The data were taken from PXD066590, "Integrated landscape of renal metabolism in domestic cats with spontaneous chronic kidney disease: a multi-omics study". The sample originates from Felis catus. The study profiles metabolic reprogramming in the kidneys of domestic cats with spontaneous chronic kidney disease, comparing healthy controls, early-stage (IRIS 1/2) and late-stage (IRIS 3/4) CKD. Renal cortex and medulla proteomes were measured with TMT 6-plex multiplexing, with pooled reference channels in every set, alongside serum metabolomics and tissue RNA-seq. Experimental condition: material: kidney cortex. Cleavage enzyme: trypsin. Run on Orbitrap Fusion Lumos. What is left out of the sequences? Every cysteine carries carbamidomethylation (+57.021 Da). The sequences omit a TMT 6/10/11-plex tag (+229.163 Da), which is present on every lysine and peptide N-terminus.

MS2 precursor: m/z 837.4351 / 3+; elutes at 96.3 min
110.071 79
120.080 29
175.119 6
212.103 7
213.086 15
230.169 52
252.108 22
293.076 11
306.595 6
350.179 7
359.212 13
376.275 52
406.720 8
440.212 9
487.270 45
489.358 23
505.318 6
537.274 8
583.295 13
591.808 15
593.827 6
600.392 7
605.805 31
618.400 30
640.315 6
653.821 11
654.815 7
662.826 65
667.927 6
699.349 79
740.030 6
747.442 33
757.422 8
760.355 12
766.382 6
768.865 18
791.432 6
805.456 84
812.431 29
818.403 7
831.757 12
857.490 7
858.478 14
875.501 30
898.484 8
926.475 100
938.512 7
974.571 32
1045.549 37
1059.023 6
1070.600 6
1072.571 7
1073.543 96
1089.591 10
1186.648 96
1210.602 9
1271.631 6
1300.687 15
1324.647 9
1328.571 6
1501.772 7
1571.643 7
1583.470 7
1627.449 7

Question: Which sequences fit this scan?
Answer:
1) EQPDLNFHNPDVQEEIK: confident, 99%

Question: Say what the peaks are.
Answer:
110.071 Imm-H
120.080 Imm-F
212.103 NP internal
213.086 PD internal
230.169 tag ion
252.108 HN internal
359.212 b1
376.275 y1
440.212 PDLN internal
487.270 b2
489.358 y2
593.827 y8++
600.392 y3-H2O
605.805 b8++
618.400 y3
653.821 b9-H2O++
662.826 b9++
699.349 b4
747.442 y4
760.355 b11-NH3++
768.865 b11++
812.431 b5
818.403 b12++
831.757 precursor-NH3+++
857.490 y5-H2O
858.478 y5-NH3
875.501 y5
898.484 a6
926.475 b6
974.571 y6
1045.549 a7
1072.571 y7-NH3
1073.543 b7
1089.591 y7
1186.648 y8
1210.602 b8
1300.687 y9
1324.647 b9

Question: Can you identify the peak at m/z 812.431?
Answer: m/z 812.431 is b5: the first 5 residues (EQPDL), charge 1+.